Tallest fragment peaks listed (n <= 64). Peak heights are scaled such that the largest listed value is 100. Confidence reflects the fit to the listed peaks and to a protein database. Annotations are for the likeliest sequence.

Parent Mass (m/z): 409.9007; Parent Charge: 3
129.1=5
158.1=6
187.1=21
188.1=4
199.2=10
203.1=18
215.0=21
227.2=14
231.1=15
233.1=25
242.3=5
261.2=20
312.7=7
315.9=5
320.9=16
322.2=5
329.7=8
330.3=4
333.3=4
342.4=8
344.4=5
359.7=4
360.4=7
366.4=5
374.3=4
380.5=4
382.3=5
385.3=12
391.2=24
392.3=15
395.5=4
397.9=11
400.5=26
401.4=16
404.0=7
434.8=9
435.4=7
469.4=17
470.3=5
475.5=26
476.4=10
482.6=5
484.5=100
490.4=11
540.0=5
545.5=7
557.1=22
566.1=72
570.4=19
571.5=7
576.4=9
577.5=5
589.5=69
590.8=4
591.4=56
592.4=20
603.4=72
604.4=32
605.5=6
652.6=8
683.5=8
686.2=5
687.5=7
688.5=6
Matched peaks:
y2	322.2
y3	469.4
y4	570.4
y5	683.5
y7^2	434.8
y8^2	484.5
y9^2	566.1
b2	261.2
b3	360.4
b5	545.5
b7^2	380.5
y8-H2O^2	475.5
b6-H2O^2	320.9
a2	233.1
y3 isotope	470.3
y4 isotope	571.5
Sequence: PYVGKLTFFR (prob. 99%)
Theoretical neutral mass: 1226.6812 Da; Error: -0.7 ppm; Organism: Bacillus subtilis; Termini: one end was not made by the enzyme; Order not shown by the fragments: G4-K5, F9-R10

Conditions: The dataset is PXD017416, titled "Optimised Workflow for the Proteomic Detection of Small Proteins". The sample was sourced from Bacillus subtilis subsp. subtilis str. 168. Experimental condition: strain: 168 trp+; material: cells (intracellular proteins); extract: Arg-C digest; method: LTQ Orbitrap Elite, CID. Ions fragmented via CID. MS2 resolution: low (0.5 m/z tolerance).